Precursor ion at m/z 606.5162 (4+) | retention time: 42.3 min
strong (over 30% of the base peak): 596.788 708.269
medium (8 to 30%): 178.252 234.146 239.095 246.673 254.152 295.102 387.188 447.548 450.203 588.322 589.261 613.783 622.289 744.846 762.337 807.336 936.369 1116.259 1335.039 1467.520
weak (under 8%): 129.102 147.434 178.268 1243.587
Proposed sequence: APQKEESKESEPM[+15.9949]EVDEDDSK
Probability: 90%
Monoisotopic mass: 2422.0330 Da
Matched intensity: 33%
Cleavages seen: 6 of 20
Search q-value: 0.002
Precursor neutral mass: 2422.036 Da
Assigned peaks: 129.102 y1-H2O; 234.146 y2; 387.188 int. KEE; 447.548 b12^3; 613.783 b11-NH3^2; 622.289 b11^2; 708.269 y6; 807.336 y7; 936.369 y8; 1243.587 b11

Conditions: Experimental condition: organism: Saccharomyces cerevisiae. Enzymatic digestion was performed using trypsin. Tandem mass spectra were obtained by HCD.